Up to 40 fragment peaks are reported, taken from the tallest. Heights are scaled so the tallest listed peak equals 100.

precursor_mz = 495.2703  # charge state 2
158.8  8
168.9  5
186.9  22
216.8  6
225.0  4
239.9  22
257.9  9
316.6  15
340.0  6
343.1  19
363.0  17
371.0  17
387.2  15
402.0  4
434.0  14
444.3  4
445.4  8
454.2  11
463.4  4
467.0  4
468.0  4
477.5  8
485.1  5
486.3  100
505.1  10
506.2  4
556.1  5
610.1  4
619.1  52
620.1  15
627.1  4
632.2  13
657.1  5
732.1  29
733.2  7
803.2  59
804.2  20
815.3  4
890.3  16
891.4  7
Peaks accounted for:
363.0 y(3)
434.0 y(4)
505.1 y(5)
619.1 y(6)
732.1 y(7)
803.2 y(8)
402.0 y(8)++
890.3 y(9)
186.9 b(2)
257.9 b(3)
371.0 b(4)
485.1 b(5)
556.1 b(6)
627.1 b(7)
168.9 b(2)-H2O
239.9 b(3)-H2O
467.0 b(5)-H2O
610.1 b(7)-NH3
158.8 a(2)
343.1 a(4)
815.3 a(9)
486.3 precursor-H2O++
506.2 y(5) isotope
620.1 y(6) isotope
733.2 y(7) isotope
804.2 y(8) isotope
891.4 y(9) isotope
First choice: VSAINAASEK (confident, 99%)
Mods: none
Molecular formula: C41H72N12O16
Explained intensity: 83%
Bond coverage: 7 of 9
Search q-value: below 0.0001
From protein: 2-octaprenylphenol hydroxylase (ubiI, P25535)
Observed mass: 988.526 Da
Order not fixed by the main ion series: S8-K10

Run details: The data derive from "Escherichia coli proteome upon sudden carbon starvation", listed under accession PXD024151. The sample was prepared from Escherichia coli. Conditions of this sample: material: cells. The peptides result from digestion with trypsin. Run on LTQ Orbitrap Elite, fragmented with CID. Low-resolution MS/MS; allow 0.5 m/z on fragment masses.